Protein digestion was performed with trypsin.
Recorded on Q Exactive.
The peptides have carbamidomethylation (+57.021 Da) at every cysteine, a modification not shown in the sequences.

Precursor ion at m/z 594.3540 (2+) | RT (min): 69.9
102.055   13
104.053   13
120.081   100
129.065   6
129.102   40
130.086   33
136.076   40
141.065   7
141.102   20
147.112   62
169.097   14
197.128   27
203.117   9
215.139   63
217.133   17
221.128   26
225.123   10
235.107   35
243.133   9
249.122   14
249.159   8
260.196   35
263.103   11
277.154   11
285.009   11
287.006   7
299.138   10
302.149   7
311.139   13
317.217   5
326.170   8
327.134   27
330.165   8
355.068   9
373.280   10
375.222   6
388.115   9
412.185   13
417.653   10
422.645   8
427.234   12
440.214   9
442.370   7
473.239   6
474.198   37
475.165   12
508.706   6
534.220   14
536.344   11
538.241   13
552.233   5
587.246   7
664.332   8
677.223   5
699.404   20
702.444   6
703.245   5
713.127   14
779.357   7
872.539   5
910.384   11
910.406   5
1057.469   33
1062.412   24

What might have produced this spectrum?
APFGIITLDIK (99%)

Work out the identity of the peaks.
147.112 [y1]; 260.196 [y2]; 375.222 [y3]; 702.444 [y6]; 872.539 [y8]; 169.097 [b2]; 129.102 [y1-H2O]; 130.086 [y1-NH3]; 141.102 [a2]; 302.149 [int(PFG)]; 330.165 [int(TLD)]; 120.081 [immonium F]

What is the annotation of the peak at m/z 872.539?
The identity of the m/z 872.539 peak is y8: the last 8 residues (GIITLDIK), charge 1+.

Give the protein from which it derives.
Uncharacterized protein (HMPREF9195_00560, A0AA87NNN3, Treponema medium), residues 437 to 447.